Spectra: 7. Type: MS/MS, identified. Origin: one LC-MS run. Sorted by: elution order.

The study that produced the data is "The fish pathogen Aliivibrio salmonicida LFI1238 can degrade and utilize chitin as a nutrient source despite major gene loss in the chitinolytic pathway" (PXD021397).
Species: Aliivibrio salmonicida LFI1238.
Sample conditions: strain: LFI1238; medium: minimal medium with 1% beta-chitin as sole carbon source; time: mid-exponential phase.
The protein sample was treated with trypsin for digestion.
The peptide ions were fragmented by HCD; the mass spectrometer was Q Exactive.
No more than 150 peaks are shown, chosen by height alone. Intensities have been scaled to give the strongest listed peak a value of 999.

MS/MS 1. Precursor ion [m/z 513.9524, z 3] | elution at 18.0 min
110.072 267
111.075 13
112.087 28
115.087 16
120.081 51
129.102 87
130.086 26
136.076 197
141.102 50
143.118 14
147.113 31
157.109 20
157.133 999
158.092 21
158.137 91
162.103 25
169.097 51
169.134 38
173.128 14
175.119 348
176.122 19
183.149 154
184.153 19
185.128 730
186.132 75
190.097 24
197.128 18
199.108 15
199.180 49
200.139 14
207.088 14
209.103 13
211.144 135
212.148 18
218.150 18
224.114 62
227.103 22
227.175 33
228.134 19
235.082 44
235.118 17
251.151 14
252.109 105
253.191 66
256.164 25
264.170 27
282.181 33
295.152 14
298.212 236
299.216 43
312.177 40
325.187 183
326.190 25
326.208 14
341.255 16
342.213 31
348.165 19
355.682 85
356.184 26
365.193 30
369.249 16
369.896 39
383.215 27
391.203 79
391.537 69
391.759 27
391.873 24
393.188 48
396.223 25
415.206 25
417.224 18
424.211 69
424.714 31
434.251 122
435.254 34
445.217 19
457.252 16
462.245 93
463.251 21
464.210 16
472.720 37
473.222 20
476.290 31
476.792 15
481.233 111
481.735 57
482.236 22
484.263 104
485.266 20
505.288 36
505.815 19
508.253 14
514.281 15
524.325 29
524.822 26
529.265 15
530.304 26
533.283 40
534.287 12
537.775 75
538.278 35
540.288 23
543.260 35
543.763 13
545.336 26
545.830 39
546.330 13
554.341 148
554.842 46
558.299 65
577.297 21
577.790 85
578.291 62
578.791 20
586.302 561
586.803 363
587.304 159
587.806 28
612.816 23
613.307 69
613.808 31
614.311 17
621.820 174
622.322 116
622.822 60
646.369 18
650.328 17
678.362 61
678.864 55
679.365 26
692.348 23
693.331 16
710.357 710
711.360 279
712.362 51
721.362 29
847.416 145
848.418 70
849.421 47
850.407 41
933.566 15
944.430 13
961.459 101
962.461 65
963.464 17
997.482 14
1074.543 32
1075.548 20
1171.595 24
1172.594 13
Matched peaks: imm. H (110.072) | imm. H iso1 (111.075) | imm. R-NH3 (112.087) | internal AP-CO (141.102) | y1-H2O (157.109) | a2 (157.133) | y1-NH3 (158.092) | a2 iso1 (158.137) | internal AP (169.097) | y1 (175.119) | y1 iso1 (176.122) | internal PL-CO (183.149) | internal PL-CO iso1 (184.153) | b2 (185.128) | b2 iso1 (186.132) | internal PE-CO (199.108) | internal LL-CO (199.180) | internal LN-CO (200.139) | internal AH (209.103) | internal PL (211.144) | internal PL iso1 (212.148) | internal NH-CO (224.114) | internal PE (227.103) | internal LL (227.175) | internal LN (228.134) | internal HP (235.118) | internal NH (252.109) | internal LAP (282.181) | y2-NH3 (295.152) | b3 (298.212) | b3 iso1 (299.216) | y2 (312.177) | internal PLN (325.187) | internal PLN iso1 (326.190) | a4 (341.255) | y6^2+ (355.682) | y6^2+ iso1 (356.184) | internal LNH (365.193) | b4 (369.249) | y3 (383.215) | internal APLN (396.223) | y7-H2O^2+ (415.206) | y7^2+ (424.211) | y7^2+ iso1 (424.714) | internal PLNH (462.245) | internal PLNH iso1 (463.251) | y8-NH3^2+ (472.720) | y8-NH3^2+ iso1 (473.222) | y8^2+ (481.233) | y8^2+ iso1 (481.735) | y8^2+ iso2 (482.236) | y4 (484.263) | y4 iso1 (485.266) | y9-NH3^2+ (529.265) | y9^2+ (537.775) | y9^2+ iso1 (538.278) | y10-H2O^2+ (577.297) | y10-NH3^2+ (577.790) | y10-NH3^2+ iso1 (578.291) | y10-NH3^2+ iso2 (578.791) | y10^2+ (586.302) | y10^2+ iso1 (586.803) | y10^2+ iso2 (587.304) | y10^2+ iso3 (587.806) | y11-H2O^2+ (612.816) | y5 (613.307) | y5 iso1 (614.311) | y11^2+ (621.820) | y11^2+ iso1 (622.322) | y11^2+ iso2 (622.822) | y12^2+ (678.362) | y12^2+ iso1 (678.864) | y12^2+ iso2 (679.365) | y6-H2O (692.348) | y6-NH3 (693.331) | y6 (710.357) | y6 iso1 (711.360) | y6 iso2 (712.362) | y7 (847.416) | y7 iso1 (848.418) | y8-NH3 (944.430) | y8 (961.459) | y8 iso1 (962.461) | y8 iso2 (963.464) | y9 (1074.543) | y9 iso1 (1075.548) | y10 (1171.595) | y10 iso1 (1172.594)
Proposed peptide: ALLAPLNHPETAHR
How sure: 99%
Other candidates: nothing close
Mods: none
Precursor error: +2.3 ppm
Cleavages seen: 12 of 13
Species: Aliivibrio salmonicida
Observed mass: 1538.835 Da
Likely co-fragmented peptide: RVGGSTYQVPVEVRPVRR, 4+, precursor 514.55. Ions: b5 (457.252) | b6 (558.299) | b7 (721.362) | b8 (849.421)

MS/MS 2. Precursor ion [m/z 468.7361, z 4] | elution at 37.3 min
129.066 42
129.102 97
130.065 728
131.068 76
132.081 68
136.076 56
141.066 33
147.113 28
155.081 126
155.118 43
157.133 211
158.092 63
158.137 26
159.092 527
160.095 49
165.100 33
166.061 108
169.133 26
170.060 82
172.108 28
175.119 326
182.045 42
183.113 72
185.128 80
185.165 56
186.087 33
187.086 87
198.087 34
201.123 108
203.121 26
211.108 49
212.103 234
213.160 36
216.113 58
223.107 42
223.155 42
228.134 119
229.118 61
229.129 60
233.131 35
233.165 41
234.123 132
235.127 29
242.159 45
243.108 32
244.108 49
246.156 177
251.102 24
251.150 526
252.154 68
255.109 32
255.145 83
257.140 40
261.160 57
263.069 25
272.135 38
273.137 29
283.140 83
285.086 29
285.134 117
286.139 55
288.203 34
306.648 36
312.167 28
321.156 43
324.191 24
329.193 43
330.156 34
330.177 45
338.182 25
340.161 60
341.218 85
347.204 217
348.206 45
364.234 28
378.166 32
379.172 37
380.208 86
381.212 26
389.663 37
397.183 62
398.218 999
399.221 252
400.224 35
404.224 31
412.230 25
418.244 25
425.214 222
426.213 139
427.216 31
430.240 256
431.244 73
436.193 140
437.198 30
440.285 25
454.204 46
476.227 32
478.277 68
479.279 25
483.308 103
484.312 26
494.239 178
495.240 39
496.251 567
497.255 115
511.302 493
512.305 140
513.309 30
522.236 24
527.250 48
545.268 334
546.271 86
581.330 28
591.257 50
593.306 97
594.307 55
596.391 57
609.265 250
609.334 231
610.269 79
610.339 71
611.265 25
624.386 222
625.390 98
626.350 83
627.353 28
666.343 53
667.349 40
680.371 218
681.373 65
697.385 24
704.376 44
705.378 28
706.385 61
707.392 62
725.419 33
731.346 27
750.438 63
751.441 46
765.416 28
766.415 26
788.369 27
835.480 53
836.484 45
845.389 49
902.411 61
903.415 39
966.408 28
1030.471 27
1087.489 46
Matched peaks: y1-NH3 (158.092) | imm. W (159.092) | imm. W iso1 (160.095) | y3-H2O^2+ (165.100) | y1 (175.119) | internal GGA (186.087) | internal PGG (212.103) | a2 (223.155) | y2-NH3 (229.129) | internal GGAG (243.108) | y2 (246.156) | b2 (251.150) | b2 iso1 (252.154) | internal PGGA (283.140) | y3-H2O (329.193) | y3-NH3 (330.177) | internal PGGAG (340.161) | y3 (347.204) | y3 iso1 (348.206) | b3-H2O (380.208) | b3-H2O iso1 (381.212) | y6-NH3^2+ (389.663) | internal PGGAGG (397.183) | b3 (398.218) | b3 iso1 (399.221) | b3 iso2 (400.224) | b8^2+ (418.244) | y4-CH4SO (430.240) | y4-CH4SO iso1 (431.244) | y4-H2O (476.227) | a4 (483.308) | a4 iso1 (484.312) | y4 (494.239) | y4 iso1 (495.240) | b4 (511.302) | b4 iso1 (512.305) | b4 iso2 (513.309) | y5-CH4SO (545.268) | y5-CH4SO iso1 (546.271) | y5-H2O (591.257) | a5 (596.391) | y5 (609.265) | y5 iso1 (610.269) | b5 (624.386) | b5 iso1 (625.390) | y6-CH4SO (731.346) | y7-CH4SO (788.369) | b8 (835.480) | b8 iso1 (836.484) | y8-CH4SO (845.389) | y9-CH4SO (902.411) | y9-CH4SO iso1 (903.415) | y9 (966.408) | y11-CH4SO (1030.471) | y12-CH4SO (1087.489)
Proposed peptide: IHFIIPGGAGGGWDM(ox)TAR
How sure: 99%
Other candidates: nothing close
Mods: oxidation on M15
Precursor error: +0.2 ppm
Cleavages seen: 11 of 17
Species: Aliivibrio salmonicida
Observed mass: 1870.915 Da
Likely co-fragmented peptide: VQLVEGVALASYR, 3+, precursor 468.93. Ions: b2 (228.134) | y2 (338.182) | b3 (341.218) | y3 (425.214) | b4 (440.285) | y4 (496.251) | y5 (609.334) | b6 (626.350) | y6 (680.371) | b7 (725.419)

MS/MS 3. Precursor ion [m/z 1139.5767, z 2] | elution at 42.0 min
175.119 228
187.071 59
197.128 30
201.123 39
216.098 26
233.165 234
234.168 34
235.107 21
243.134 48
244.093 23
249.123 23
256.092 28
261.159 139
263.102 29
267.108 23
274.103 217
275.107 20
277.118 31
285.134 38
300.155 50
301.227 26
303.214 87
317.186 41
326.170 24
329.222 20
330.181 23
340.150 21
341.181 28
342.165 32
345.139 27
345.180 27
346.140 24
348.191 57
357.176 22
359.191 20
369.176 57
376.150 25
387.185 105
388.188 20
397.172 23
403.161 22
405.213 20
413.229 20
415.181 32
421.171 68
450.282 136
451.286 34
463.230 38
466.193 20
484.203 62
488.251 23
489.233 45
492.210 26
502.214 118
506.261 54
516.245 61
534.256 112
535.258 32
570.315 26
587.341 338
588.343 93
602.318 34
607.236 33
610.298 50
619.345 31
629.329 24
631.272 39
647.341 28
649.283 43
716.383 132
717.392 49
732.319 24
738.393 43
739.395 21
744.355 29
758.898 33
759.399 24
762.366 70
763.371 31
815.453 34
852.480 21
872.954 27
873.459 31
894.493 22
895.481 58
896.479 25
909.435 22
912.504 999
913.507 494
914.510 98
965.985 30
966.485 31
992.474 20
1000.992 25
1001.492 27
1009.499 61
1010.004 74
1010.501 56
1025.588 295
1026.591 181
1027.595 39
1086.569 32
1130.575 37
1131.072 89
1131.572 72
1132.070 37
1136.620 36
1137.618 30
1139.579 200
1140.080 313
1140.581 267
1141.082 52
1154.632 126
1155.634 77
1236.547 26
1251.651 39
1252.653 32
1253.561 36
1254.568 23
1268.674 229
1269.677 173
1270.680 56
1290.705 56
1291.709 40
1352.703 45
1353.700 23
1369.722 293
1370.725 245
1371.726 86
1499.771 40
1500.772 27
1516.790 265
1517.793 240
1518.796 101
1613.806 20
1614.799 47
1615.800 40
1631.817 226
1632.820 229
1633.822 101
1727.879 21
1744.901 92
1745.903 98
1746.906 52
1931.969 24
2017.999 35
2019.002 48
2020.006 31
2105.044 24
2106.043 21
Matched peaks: y1 (175.119) | internal GE (187.071) | internal PV (197.128) | internal LS (201.123) | internal TN (216.098) | a2 (233.165) | a2 iso1 (234.168) | internal DF-CO (235.107) | internal EL (243.134) | internal NE (244.093) | internal FT (249.123) | internal SGE-H2O (256.092) | b2 (261.159) | internal DF (263.102) | internal EH (267.108) | internal SGE (274.103) | internal SGE iso1 (275.107) | internal HF (285.134) | internal GEL (300.155) | y2 (303.214) | internal PVE (326.170) | b3-H2O (330.181) | internal TNE (345.139) | b3 (348.191) | internal NEL (357.176) | internal LSGE (387.185) | internal LSGE iso1 (388.188) | b4 (405.213) | internal HFK (413.229) | internal GELD (415.181) | y3 (450.282) | y3 iso1 (451.286) | internal PVEH (463.230) | internal FTNE (492.210) | a5 (506.261) | b5-H2O (516.245) | b5 (534.256) | b5 iso1 (535.258) | y4-NH3 (570.315) | y4 (587.341) | y4 iso1 (588.343) | internal PVEHF (610.298) | a6 (619.345) | b6-H2O (629.329) | b6 (647.341) | y5 (716.383) | y5 iso1 (717.392) | internal PVEHFK (738.393) | internal PVEHFK iso1 (739.395) | b7-H2O (744.355) | y12^2+ (758.898) | y12^2+ iso1 (759.399) | b7 (762.366) | b7 iso1 (763.371) | y6 (815.453) | y14^2+ (872.954) | y14^2+ iso1 (873.459) | y7-H2O (894.493) | y7-NH3 (895.481) | y7-NH3 iso1 (896.479) | b8 (909.435) | y7 (912.504) | y7 iso1 (913.507) | y7 iso2 (914.510) | y16^2+ (965.985) | y16^2+ iso1 (966.485) | b9-H2O (992.474) | y17-NH3^2+ (1000.992) | y17-NH3^2+ iso1 (1001.492) | y17^2+ (1009.499) | y17^2+ iso1 (1010.004) | y17^2+ iso2 (1010.501) | y8 (1025.588) | y8 iso1 (1026.591) | y8 iso2 (1027.595) | prec-H2O^2+ (1130.575) | prec-NH3^2+ (1131.072) | prec-NH3^2+ iso1 (1131.572) | prec-NH3^2+ iso2 (1132.070) | y9-H2O (1136.620) | y9-H2O iso1 (1137.618) | prec^2+ (1139.579) | prec^2+ iso1 (1140.080) | prec^2+ iso2 (1140.581) | prec^2+ iso3 (1141.082) | y9 (1154.632) | y9 iso1 (1155.634) | b11-NH3 (1236.547) | y10-NH3 (1251.651) | y10-NH3 iso1 (1252.653) | b11 (1253.561) | b11 iso1 (1254.568) | y10 (1268.674) | y10 iso1 (1269.677) | y10 iso2 (1270.680) | y11-NH3 (1352.703) | y11-NH3 iso1 (1353.700) | y11 (1369.722) | y11 iso1 (1370.725) | y11 iso2 (1371.726) | y12-NH3 (1499.771) | y12-NH3 iso1 (1500.772) | y12 (1516.790) | y12 iso1 (1517.793) | y12 iso2 (1518.796) | y13-H2O (1613.806) | y13-NH3 (1614.799) | y13-NH3 iso1 (1615.800) | y13 (1631.817) | y13 iso1 (1632.820) | y13 iso2 (1633.822) | y14-NH3 (1727.879) | y14 (1744.901) | y14 iso1 (1745.903) | y14 iso2 (1746.906) | y17 (2017.999) | y17 iso1 (2019.002) | y17 iso2 (2020.006)
Proposed peptide: FLSGELDFTNELPVEHFKR
How sure: 99%
Other candidates: nothing close
Mods: none
Precursor error: -1.8 ppm
Cleavages seen: 17 of 18
Species: Aliivibrio salmonicida
Observed mass: 2277.139 Da

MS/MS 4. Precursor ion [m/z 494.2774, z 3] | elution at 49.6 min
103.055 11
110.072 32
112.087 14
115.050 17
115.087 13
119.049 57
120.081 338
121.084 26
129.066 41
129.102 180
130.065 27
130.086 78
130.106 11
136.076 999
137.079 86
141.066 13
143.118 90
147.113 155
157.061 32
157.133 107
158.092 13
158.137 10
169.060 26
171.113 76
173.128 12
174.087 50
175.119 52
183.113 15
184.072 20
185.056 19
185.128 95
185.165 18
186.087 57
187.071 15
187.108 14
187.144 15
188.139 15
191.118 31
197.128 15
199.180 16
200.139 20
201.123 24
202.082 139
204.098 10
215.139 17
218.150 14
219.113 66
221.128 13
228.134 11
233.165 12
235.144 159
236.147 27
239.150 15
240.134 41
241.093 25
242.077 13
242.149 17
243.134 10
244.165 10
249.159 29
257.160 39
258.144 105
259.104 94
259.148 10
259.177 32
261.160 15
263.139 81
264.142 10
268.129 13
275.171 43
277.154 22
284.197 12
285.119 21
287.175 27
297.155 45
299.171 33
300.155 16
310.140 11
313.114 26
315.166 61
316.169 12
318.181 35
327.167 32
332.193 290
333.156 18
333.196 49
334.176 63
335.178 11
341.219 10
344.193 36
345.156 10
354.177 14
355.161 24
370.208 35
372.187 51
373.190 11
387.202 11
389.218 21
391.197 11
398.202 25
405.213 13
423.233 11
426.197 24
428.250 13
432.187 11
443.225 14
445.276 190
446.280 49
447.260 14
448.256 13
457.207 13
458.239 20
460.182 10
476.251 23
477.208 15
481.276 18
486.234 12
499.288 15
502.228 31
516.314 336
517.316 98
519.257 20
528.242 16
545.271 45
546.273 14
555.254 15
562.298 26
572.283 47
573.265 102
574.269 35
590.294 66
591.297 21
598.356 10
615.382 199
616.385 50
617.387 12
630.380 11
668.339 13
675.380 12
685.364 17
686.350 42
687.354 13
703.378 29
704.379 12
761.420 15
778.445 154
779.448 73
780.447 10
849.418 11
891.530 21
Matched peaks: imm. F (120.081) | imm. F iso1 (121.084) | y1-H2O (129.102) | y1-NH3 (130.086) | y1-H2O iso1 (130.106) | imm. Y (136.076) | imm. Y iso1 (137.079) | internal GI-CO (143.118) | y1 (147.113) | internal AI-CO (157.133) | internal GQ-CO (158.092) | internal AI-CO iso1 (158.137) | internal GI (171.113) | a2 (174.087) | b2-H2O (184.072) | b2-NH3 (185.056) | internal AI (185.128) | internal GQ (186.087) | internal FA-CO (191.118) | b2 (202.082) | internal FA (219.113) | internal IF-CO (233.165) | internal YV-CO (235.144) | internal YV-CO iso1 (236.147) | b3-H2O (241.093) | b3-NH3 (242.077) | internal AIG (242.149) | internal IY-CO (249.159) | y2-H2O (257.160) | y2-NH3 (258.144) | b3 (259.104) | y2-NH3 iso1 (259.148) | internal IF (261.160) | internal YV (263.139) | internal YV iso1 (264.142) | y2 (275.171) | internal IY (277.154) | internal VAI (284.197) | internal IGQ (299.171) | y3-NH3 (315.166) | y3-NH3 iso1 (316.169) | internal GIF (318.181) | y3 (332.193) | y3 iso1 (333.196) | internal YVA (334.176) | internal YVA iso1 (335.178) | internal VAIG (341.219) | a4 (344.193) | b4-H2O (354.177) | b4-NH3 (355.161) | internal AIGQ (370.208) | b4 (372.187) | b4 iso1 (373.190) | internal GIFA (389.218) | internal SGIF (405.213) | y4-NH3 (428.250) | y4 (445.276) | y4 iso1 (446.280) | internal AIYV (447.260) | y5-NH3 (499.288) | b5-NH3 (502.228) | y5 (516.314) | y5 iso1 (517.316) | b5 (519.257) | a6 (562.298) | b6-H2O (572.283) | b6-NH3 (573.265) | b6-NH3 iso1 (574.269) | b6 (590.294) | b6 iso1 (591.297) | y6-NH3 (598.356) | y6 (615.382) | y6 iso1 (616.385) | y6 iso2 (617.387) | y13-NH3^2+ (675.380) | b7-H2O (685.364) | b7-NH3 (686.350) | b7-NH3 iso1 (687.354) | b7 (703.378) | b7 iso1 (704.379) | y7-NH3 (761.420) | y7 (778.445) | y7 iso1 (779.448) | y7 iso2 (780.447) | b8-NH3 (849.418) | y8 (891.530)
Proposed peptide: NSGIFAIYVAIGQK
How sure: 99%
Other candidates: nothing close
Mods: none
Precursor error: +1.2 ppm
Cleavages seen: 12 of 13
Species: Aliivibrio salmonicida
Observed mass: 1479.810 Da

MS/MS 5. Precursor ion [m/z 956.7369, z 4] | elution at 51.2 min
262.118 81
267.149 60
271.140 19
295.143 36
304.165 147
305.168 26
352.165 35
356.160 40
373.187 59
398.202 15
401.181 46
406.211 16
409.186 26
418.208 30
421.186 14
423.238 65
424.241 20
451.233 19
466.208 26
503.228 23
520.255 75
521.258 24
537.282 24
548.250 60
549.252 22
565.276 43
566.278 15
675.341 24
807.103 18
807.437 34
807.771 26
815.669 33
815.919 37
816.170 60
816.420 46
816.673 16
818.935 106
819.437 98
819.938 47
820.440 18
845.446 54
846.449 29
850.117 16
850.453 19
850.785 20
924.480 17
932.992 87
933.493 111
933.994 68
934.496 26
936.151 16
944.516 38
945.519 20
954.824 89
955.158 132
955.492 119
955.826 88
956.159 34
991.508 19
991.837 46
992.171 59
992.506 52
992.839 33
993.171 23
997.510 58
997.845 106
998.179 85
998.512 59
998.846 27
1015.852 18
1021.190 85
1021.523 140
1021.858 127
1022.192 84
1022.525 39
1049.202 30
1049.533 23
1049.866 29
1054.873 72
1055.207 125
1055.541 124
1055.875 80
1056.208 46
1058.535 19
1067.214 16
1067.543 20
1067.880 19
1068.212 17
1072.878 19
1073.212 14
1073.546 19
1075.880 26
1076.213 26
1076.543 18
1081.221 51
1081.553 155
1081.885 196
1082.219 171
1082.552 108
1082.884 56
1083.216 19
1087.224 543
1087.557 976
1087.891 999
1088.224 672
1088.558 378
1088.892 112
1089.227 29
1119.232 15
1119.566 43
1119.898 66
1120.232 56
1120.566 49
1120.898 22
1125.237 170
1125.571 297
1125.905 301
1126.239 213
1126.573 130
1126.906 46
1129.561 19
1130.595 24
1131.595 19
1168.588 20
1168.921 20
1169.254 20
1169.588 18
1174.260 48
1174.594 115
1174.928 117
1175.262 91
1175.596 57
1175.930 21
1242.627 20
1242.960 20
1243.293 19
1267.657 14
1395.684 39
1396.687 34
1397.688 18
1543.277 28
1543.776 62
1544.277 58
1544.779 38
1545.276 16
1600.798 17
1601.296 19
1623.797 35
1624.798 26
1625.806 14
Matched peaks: internal FN (262.118) | internal FF-CO (267.149) | internal FF (295.143) | b3 (304.165) | b3 iso1 (305.168) | internal GFF (352.165) | internal PTAQ (398.202) | internal FFN (409.186) | a4 (423.238) | a4 iso1 (424.241) | b4 (451.233) | internal GFFN (466.208) | a5 (537.282) | b5-NH3 (548.250) | b5-NH3 iso1 (549.252) | b5 (565.276) | b5 iso1 (566.278) | y7 (675.341) | y22^3+ (807.103) | y22^3+ iso1 (807.437) | y22^3+ iso2 (807.771) | y15^2+ (818.935) | y15^2+ iso1 (819.437) | y15^2+ iso2 (819.938) | y15^2+ iso3 (820.440) | y9 (845.446) | y9 iso1 (846.449) | y23^3+ (850.117) | y23^3+ iso1 (850.453) | y23^3+ iso2 (850.785) | y17-NH3^2+ (924.480) | y17^2+ (932.992) | y17^2+ iso1 (933.493) | y17^2+ iso2 (933.994) | y17^2+ iso3 (934.496) | y10 (944.516) | y10 iso1 (945.519) | y26^3+ (954.824) | y26^3+ iso1 (955.158) | y26^3+ iso2 (955.492) | y26^3+ iso3 (955.826) | y27^3+ (997.510) | y27^3+ iso1 (997.845) | y27^3+ iso2 (998.179) | y27^3+ iso3 (998.512) | y28^3+ (1021.190) | y28^3+ iso1 (1021.523) | y28^3+ iso2 (1021.858) | y28^3+ iso3 (1022.192) | y29^3+ (1054.873) | y29^3+ iso1 (1055.207) | y29^3+ iso2 (1055.541) | y29^3+ iso3 (1055.875) | y30^3+ (1087.224) | y30^3+ iso1 (1087.557) | y30^3+ iso2 (1087.891) | y30^3+ iso3 (1088.224) | y31^3+ (1125.237) | y31^3+ iso1 (1125.571) | y31^3+ iso2 (1125.905) | y31^3+ iso3 (1126.239) | y11 (1130.595) | y11 iso1 (1131.595) | y32^3+ (1174.260) | y32^3+ iso1 (1174.594) | y32^3+ iso2 (1174.928) | y32^3+ iso3 (1175.262) | y12 (1267.657)
Proposed peptide: VGFFNPTAQGQEEGLRLDLDRVNHWVGLGAGLSDR
How sure: 99%
Other candidates: nothing close
Mods: none
Precursor error: -0.1 ppm
Cleavages seen: 16 of 34
Species: Aliivibrio salmonicida
Observed mass: 3822.918 Da

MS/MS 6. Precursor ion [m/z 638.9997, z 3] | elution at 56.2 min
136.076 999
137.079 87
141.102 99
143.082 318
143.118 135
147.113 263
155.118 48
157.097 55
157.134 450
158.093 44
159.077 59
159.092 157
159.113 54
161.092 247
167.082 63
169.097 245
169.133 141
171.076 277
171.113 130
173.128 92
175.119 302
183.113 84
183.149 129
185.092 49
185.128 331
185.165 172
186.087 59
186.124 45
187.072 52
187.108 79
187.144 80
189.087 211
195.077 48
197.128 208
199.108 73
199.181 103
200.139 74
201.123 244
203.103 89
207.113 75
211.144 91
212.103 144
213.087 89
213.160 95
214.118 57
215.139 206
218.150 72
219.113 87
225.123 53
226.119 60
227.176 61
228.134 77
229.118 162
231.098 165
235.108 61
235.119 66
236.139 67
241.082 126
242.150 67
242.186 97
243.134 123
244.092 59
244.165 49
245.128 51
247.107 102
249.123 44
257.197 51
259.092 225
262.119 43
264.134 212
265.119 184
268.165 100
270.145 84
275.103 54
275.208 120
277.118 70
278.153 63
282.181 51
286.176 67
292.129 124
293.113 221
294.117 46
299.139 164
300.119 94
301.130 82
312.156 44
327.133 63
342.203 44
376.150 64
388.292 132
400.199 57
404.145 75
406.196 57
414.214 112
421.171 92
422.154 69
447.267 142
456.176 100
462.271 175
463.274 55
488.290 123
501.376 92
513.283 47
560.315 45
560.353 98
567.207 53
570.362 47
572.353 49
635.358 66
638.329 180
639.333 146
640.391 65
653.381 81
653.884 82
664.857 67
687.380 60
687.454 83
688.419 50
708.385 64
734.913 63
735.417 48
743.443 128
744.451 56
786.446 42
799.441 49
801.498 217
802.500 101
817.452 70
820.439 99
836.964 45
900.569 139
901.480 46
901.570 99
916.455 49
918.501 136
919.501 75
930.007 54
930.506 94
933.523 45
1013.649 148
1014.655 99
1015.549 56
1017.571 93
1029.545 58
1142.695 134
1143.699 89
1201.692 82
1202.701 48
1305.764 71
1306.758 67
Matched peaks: imm. Y (136.076) | imm. Y iso1 (137.079) | y1 (147.113) | imm. W (159.092) | a2 (161.092) | b2-H2O (171.076) | b2 (189.087) | y2-H2O (257.197) | y2 (275.208) | b3-H2O (300.119) | internal ELV (342.203) | y3 (388.292) | internal VNW (400.199) | internal EEY-H2O (404.145) | internal YEL (406.196) | internal NWL (414.214) | internal EEY (422.154) | internal EYY (456.176) | y4 (501.376) | internal LVNW (513.283) | y10^2+ (653.381) | y10^2+ iso1 (653.884) | y5 (687.454) | y11^2+ (734.913) | y11^2+ iso1 (735.417) | y12^2+ (799.441) | y6 (801.498) | y6 iso1 (802.500) | y7 (900.569) | y7 iso1 (901.570) | y8 (1013.649) | y8 iso1 (1014.655) | y9 (1142.695) | y9 iso1 (1143.699) | y10 (1305.764) | y10 iso1 (1306.758)
Proposed peptide: STEEYYELVNWLLKK
How sure: 99%
Other candidates: nothing close
Mods: none
Precursor error: -0.1 ppm
Cleavages seen: 13 of 14
Species: Aliivibrio salmonicida
Observed mass: 1913.977 Da

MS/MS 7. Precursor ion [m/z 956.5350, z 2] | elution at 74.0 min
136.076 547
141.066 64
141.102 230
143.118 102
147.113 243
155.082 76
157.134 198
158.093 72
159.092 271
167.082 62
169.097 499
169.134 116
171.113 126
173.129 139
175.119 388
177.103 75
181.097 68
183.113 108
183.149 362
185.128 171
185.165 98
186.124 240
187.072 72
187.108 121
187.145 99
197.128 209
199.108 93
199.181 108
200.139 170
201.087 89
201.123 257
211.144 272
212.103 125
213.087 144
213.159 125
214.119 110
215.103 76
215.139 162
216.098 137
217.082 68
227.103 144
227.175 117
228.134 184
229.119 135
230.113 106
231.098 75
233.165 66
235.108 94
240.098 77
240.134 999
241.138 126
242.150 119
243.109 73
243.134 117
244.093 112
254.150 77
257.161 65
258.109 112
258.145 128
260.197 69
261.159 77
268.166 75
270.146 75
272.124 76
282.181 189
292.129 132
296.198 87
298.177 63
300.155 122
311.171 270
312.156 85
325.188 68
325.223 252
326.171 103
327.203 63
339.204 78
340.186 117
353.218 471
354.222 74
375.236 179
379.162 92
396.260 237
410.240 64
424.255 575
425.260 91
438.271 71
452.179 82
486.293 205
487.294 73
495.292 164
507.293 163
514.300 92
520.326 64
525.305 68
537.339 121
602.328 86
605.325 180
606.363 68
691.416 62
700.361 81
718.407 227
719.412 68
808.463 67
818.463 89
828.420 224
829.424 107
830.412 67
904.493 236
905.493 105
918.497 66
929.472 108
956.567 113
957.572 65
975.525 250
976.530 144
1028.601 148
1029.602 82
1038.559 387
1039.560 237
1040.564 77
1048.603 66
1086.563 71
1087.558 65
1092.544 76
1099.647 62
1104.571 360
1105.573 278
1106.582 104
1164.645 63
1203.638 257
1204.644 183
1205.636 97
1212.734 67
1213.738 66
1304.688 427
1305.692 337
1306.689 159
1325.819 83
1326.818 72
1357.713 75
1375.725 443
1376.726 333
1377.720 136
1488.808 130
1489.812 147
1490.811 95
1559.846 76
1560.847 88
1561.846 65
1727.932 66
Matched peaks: a2 (157.134) | imm. W (159.092) | b2 (185.128) | y2-H2O (201.123) | internal PAA (240.134) | internal PAA iso1 (241.138) | b3 (282.181) | internal VEA (300.155) | a4 (325.223) | internal AALA (327.203) | b4 (353.218) | b4 iso1 (354.222) | y3 (375.236) | a5 (396.260) | b5 (424.255) | b5 iso1 (425.260) | internal PAALAT (525.305) | b6 (537.339) | y10^2+ (602.328) | y5 (605.325) | b8-H2O (691.416) | y6 (718.407) | y6 iso1 (719.412) | y7 (904.493) | y7 iso1 (905.493) | y8 (975.525) | y8 iso1 (976.530) | y9-H2O (1086.563) | y9-H2O iso1 (1087.558) | y9 (1104.571) | y9 iso1 (1105.573) | y9 iso2 (1106.582) | y10 (1203.638) | y10 iso1 (1204.644) | y10 iso2 (1205.636) | y11 (1304.688) | y11 iso1 (1305.692) | y11 iso2 (1306.689) | y12-H2O (1357.713) | y12 (1375.725) | y12 iso1 (1376.726) | y12 iso2 (1377.720) | y13 (1488.808) | y13 iso1 (1489.812) | y13 iso2 (1490.811) | y14 (1559.846) | y14 iso1 (1560.847) | y14 iso2 (1561.846) | y16 (1727.932)
Proposed peptide: ALPAALATVEAWLTERLS
How sure: 99%
Other candidates: nothing close
Mods: none
Precursor error: +4.6 ppm
Cleavages seen: 13 of 17
Species: Aliivibrio salmonicida
Observed mass: 1911.055 Da